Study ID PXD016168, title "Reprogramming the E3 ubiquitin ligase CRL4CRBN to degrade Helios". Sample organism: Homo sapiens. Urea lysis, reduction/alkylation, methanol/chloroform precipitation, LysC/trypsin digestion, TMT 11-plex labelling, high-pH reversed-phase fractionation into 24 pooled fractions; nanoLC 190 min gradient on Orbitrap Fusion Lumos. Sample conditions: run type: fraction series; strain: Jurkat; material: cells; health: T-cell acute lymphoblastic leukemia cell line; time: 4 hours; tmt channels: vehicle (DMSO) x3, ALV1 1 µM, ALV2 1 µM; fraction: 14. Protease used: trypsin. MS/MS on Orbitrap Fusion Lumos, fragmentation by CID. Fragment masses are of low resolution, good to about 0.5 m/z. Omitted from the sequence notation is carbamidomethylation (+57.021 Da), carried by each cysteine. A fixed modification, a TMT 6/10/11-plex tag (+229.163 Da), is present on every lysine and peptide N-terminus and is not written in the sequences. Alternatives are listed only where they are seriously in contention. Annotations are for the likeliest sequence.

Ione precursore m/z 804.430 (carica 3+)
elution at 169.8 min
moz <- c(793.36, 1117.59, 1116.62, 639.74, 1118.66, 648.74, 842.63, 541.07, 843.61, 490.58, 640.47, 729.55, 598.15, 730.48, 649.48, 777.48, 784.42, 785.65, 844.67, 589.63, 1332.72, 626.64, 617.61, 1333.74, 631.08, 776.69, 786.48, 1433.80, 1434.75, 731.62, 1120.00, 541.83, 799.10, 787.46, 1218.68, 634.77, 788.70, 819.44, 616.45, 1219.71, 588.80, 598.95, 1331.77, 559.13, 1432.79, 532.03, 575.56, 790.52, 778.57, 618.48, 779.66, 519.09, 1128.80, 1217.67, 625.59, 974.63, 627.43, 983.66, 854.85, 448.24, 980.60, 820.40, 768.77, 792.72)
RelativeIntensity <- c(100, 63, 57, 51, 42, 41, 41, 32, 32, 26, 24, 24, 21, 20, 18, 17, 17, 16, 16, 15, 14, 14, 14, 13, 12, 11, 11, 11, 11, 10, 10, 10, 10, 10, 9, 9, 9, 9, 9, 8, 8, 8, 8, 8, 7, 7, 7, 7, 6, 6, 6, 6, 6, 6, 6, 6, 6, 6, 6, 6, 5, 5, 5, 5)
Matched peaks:
y9+: 1116.62
b10++: 648.74
b6+: 842.63
b8++: 541.07
b7++: 490.58
b5+: 729.55
b9++: 598.15
y6+: 819.44
b4+: 616.45
y11+: 1331.77
y9++: 559.13
y12+: 1432.79
y10+: 1217.67
y3+: 448.24
y6+ 13C: 820.40
Rank 1: LMAALLHTNTPSINQELCR
Conf.: 0.99
Lower-ranked matches: none
PTMs: only the fixed ones | Formula: C100[13C]4H176N29[15N]O31S2 | Explained intensity: 29% | Backbone bonds with an ion: 9 of 18 | Source protein: Serine/threonine-protein phosphatase 6 regulatory subunit 2 (PPP6R2, O75170) | Taxon: Homo sapiens | Measured neutral mass: 2410.268 Da | Order not fixed by the main ion series: L1-A4, P11-I13, N14-E16, L17-R19